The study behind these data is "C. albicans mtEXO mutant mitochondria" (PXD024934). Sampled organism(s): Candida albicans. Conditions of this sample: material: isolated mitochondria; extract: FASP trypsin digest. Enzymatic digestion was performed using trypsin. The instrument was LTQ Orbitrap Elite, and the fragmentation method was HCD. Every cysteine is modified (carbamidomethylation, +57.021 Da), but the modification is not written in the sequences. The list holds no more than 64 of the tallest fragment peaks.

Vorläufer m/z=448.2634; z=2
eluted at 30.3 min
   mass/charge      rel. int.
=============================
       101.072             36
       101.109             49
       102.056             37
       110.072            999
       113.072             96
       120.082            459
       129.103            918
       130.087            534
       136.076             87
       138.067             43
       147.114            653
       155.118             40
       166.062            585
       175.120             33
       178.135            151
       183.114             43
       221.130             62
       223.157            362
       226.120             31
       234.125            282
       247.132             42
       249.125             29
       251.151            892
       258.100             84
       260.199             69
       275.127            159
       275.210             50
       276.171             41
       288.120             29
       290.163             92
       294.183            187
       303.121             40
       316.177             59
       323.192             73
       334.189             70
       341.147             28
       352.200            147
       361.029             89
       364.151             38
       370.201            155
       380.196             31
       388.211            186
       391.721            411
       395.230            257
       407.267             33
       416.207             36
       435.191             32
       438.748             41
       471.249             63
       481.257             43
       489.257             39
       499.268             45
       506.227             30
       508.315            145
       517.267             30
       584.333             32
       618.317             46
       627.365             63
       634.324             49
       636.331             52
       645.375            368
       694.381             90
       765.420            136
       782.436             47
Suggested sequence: IHHLTFK (99%)
PTMs: none | Molecular formula: C43H66N12O9 | Calculated monoisotopic mass: 894.5076 Da | Error: +5.2 ppm | Matched intensity: 73% | Cleavages seen: 6 of 6 | From protein: Large ribosomal subunit protein mL50 (CAALFM_C112280CA, Q5A3N5) | Organism: Candida albicans | Precursor neutral mass: 894.512 Da
Marked peaks:
101.109: imm K
110.072: imm H
120.082: imm F
129.103: y1-H2O
130.087: y1-NH3
147.114: y1
221.130: internal TF-CO
223.157: a2
247.132: internal HH-CO
249.125: internal TF
251.151: b2
275.127: internal HH
276.171: y2-H2O
294.183: y2
323.192: y5^2
334.189: internal HLT-H2O
352.200: internal HLT
370.201: b3-H2O
388.211: b3
391.721: y6^2
395.230: y3
489.257: internal HHLT
499.268: internal HLTF
508.315: y4
584.333: b5-H2O
627.365: y5-H2O
645.375: y5
782.436: y6
Likely co-fragmented peptide: KAASEFIK (2+), giving y2 260.199, y3 407.267, b6 634.324, y6 694.381, y7 765.420